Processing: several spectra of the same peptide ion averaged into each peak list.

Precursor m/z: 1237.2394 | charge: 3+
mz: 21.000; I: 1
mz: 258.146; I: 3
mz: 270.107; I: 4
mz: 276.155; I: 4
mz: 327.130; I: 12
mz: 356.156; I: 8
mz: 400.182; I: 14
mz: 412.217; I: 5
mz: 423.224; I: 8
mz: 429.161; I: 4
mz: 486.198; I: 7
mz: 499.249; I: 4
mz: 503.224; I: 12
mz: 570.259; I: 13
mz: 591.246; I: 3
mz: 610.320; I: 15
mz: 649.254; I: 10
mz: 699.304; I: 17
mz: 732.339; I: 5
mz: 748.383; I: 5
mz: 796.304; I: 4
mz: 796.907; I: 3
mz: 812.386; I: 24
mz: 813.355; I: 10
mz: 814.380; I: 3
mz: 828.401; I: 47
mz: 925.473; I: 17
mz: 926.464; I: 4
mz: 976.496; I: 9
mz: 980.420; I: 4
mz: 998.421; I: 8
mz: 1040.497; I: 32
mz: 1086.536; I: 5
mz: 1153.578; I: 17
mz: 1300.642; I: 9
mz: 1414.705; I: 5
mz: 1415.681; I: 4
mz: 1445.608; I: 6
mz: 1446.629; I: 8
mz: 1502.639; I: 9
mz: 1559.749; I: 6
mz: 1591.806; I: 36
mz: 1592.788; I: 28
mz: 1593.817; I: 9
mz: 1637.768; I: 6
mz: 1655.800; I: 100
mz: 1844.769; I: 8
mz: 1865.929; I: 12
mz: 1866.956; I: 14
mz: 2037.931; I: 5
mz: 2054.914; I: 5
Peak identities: y2 +EK = 276.155 | y3 +F = 423.224 | y4 +M[Oxidation] = 570.259 | y5 +E = 699.304 | y6 +L = 812.386 | y7 +I = 925.473 | y8 +D = 1040.497 | y9 +I = 1153.578 | y10 +F = 1300.642 | y11 +N = 1414.705 | y14 +PGS = 1655.800 | y14++ = 828.401 | y16 +PI = 1865.929 | b7 = 813.355 | b9 +GQ = 998.421 | b13 = 1445.608 | b14 +G = 1502.639 | b18 = 1844.769 | b20 +PI = 2054.914 | y2-H2O = 258.146 | y6-CH4SO = 748.383 | y8-CH4SO = 976.496 | y14-CH4SO = 1591.806 | y14-H2O = 1637.768 | b4-NH3 = 429.161 | b5-H2O = 591.246 | b6-NH3 = 649.254 | b7-NH3 = 796.304 | b9-H2O = 980.420 | internal GDP = 270.107 | internal GGDP = 327.130 | internal PGSN = 356.156 | internal PGSNF = 503.224 | y7 isotope = 926.464 | b13 isotope = 1446.629 | y14-CH4SO isotope = 1592.788 | y14-CH4SO 2nd isotope = 1593.817 | y16 isotope = 1866.956
Call: QTTDYGFGQSTC[Carbamidomethyl]VGIGGDPIPGSNFIDILEM[Oxidation]FEK
How sure: near certain, 99%
Calculated mass: 3708.6964 Da | Intensity explained: 87% | Bond coverage: 16 of 33 | Protein: Succinate--CoA ligase [ADP-forming] subunit alpha (sucD, P0AGE9) | Protein positions: 164-197 | Taxon: Escherichia coli | Stretches of unproven order: Q1-F7, G8-Q9, S10-V13, I15-D18, P19-I20, P21-S23, E33-K34

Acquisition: Sample: Escherichia coli. Acquired with HCD fragmentation.